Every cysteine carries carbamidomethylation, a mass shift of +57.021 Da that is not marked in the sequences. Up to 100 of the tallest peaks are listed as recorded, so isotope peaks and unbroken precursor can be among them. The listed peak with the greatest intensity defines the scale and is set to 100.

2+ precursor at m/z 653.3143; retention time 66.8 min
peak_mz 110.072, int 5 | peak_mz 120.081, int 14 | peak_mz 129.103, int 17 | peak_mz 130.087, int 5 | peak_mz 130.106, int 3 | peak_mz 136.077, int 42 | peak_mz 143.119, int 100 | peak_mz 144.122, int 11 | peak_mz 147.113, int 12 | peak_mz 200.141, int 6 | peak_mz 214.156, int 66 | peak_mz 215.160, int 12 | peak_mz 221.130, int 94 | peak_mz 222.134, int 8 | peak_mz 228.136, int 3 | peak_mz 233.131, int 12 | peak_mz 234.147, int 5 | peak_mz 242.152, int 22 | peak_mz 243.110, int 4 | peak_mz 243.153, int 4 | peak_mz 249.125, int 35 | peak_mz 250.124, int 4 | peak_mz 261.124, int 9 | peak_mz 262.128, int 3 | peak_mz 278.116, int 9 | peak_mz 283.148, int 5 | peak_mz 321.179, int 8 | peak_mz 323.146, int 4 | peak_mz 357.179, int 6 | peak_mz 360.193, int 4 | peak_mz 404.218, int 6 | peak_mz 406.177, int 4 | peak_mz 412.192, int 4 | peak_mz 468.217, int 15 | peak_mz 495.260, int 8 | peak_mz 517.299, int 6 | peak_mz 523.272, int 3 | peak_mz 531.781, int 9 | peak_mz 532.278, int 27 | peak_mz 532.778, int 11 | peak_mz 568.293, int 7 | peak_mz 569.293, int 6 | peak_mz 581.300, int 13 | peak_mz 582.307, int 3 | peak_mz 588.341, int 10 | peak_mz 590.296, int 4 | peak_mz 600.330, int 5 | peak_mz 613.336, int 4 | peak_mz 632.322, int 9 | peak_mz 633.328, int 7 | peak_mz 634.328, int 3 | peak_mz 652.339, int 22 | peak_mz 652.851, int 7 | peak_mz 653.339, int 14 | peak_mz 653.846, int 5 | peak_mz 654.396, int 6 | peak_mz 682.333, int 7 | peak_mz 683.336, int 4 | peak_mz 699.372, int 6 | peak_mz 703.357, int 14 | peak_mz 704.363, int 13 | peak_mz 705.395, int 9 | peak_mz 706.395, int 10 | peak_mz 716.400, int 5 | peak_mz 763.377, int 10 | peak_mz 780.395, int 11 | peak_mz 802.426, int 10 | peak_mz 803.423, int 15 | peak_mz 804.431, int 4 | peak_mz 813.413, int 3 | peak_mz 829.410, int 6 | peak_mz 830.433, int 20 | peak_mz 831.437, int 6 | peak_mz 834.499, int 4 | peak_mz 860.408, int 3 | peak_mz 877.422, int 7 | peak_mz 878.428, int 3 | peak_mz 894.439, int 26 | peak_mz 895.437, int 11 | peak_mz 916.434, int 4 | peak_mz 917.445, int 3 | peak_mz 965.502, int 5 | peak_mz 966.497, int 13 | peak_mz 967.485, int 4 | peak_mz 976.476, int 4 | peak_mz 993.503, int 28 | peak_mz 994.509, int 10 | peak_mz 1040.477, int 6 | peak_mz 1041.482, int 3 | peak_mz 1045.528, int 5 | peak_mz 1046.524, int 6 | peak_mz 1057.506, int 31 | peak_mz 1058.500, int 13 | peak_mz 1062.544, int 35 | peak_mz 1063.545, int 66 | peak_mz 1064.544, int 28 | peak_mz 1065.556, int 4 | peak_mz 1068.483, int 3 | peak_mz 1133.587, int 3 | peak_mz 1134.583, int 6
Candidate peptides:
* TFYNQAIM(ox)SSK (high)
Chemical formula: C57H88N14O19S
Theoretical neutral mass: 1304.6071 Da
Precursor error: +5.3 ppm
Matched intensity: 38%
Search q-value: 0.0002
Source protein: Methylcrotonoyl-CoA carboxylase beta chain, mitochondrial (MCCC2, Q9HCC0)
Position in protein: 194-204
Neutral mass: 1304.614 Da
Residues whose order the peaks leave open: T1-F2, Q5-A6
Assignments: 221.130: a2; 136.077: Imm-Y; 249.125: b2; 1057.506: y9; 993.503: y9-CH4SO; 894.439: y8; 129.103: y1-H2O; 468.217: y4; 120.081: Imm-F; 1058.500: y9 isotope; 581.300: y5; 147.113: y1; 895.437: y8 isotope; 780.395: y7; 763.377: y7-NH3; 994.509: y9-CH4SO isotope; 588.341: y6-CH4SO; 321.179: y3; 222.134: a2 isotope; 877.422: y8-NH3; 404.218: y4-CH4SO; 1040.477: y9-NH3; 517.299: y5-CH4SO; 130.087: y1-NH3; 234.147: y2; 716.400: y7-CH4SO; 406.177: internal YNQ; 412.192: b3; 878.428: y8-NH3 isotope; 582.307: y5 isotope; 130.106: y1-H2O isotope; 1041.482: y9-NH3 isotope

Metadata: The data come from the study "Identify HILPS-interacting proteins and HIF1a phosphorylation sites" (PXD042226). The sample originates from Homo sapiens. The sample: material: RNA pull-down eluate; treatment: bait: biotinylated sense HILPS RNA. The protease used was trypsin. Instrument = Q Exactive; fragmentation = HCD.